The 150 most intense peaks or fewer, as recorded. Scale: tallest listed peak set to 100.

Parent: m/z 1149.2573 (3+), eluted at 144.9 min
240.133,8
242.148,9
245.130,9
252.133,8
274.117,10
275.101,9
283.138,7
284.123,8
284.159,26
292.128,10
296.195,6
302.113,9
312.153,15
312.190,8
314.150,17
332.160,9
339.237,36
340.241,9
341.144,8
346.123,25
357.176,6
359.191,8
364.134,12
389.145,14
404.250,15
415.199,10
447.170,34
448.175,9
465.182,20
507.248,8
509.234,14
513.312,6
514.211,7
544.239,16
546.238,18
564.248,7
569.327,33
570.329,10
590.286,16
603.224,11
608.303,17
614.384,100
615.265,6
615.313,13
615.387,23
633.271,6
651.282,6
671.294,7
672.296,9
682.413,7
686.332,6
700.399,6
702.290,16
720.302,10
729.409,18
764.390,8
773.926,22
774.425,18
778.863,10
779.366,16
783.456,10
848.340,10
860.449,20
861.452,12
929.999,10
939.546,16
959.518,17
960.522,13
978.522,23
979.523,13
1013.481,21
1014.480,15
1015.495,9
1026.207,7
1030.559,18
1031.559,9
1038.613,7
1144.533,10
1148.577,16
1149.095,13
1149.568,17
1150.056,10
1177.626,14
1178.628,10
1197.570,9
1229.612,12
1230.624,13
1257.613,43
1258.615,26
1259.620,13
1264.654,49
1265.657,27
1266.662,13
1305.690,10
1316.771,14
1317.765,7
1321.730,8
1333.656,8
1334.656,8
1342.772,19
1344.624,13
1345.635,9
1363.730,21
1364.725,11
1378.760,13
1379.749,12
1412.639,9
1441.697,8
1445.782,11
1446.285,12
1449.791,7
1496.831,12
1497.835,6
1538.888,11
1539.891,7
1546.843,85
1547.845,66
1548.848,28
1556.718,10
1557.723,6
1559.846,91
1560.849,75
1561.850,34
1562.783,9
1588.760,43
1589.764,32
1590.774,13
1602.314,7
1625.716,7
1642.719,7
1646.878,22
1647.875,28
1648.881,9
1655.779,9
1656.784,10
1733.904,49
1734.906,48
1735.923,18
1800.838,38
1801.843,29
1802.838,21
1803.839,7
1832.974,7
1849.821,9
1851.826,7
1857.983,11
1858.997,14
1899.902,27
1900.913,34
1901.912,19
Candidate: MLPAMDRPMTLPSFPDVPAGGPEVGVTLPLKPD
Assignment confidence: 0.98
Modifications: none; Chemical formula: C155H249N37O45S3; Mass error: +0.2 ppm; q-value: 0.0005; Protein match: Fetuin B (LOC115591718, A0A671VS13); Species: Sparus aurata; Observed mass: 3444.750 Da; Cleavage: one end was not made by the enzyme
Identified fragments:
* 1546.84 = y16
* 1547.85 = y16 M+1
* 1257.61 = b11
* 1588.76 = b14
* 1800.84 = b16
* 339.24 = int PLK
* 1900.91 = b17 M+1
* 569.33 = y5
* 1589.76 = b14 M+1
* 1801.84 = b16 M+1
* 1548.85 = y16 M+2
* 1899.90 = b17
* 1258.62 = b11 M+1
* 773.93 = y16²⁺
* 1802.84 = b16 M+2
* 1901.91 = b17 M+2
* 774.43 = y16²⁺ M+1
* 314.15 = int PSF-H2O
* 939.55 = y9
* 544.24 = int PSFPD
* 312.15 = int PDV
* 509.23 = int PAGGPE
* 1859.00 = y19 M+1
* 1378.76 = y14
* 1590.77 = b14 M+2
* 1230.62 = a11 M+1
* 1259.62 = b11 M+2
* 1229.61 = a11
* 1857.98 = y19
* 1144.53 = b10
* 570.33 = y5 M+1
* 783.46 = y7
* 340.24 = int PLK M+1
* 332.16 = int PSF
* 245.13 = b2
* 341.14 = int GGPE
* 359.19 = y3
* 1441.70 = b13
* 312.19 = int TLP
* 284.12 = int GPE
* 1321.73 = y13
* 1449.79 = y15
* 283.14 = int PAGG
* 564.25 = b10-NH3²⁺
* 682.41 = y6
* 1803.84 = b16 M+3
* 1038.61 = y10

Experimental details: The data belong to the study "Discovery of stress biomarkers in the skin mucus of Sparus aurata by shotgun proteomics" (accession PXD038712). The biological source of the sample is Sparus aurata. Proteolysis: trypsin. The instrument in this experiment was Q Exactive.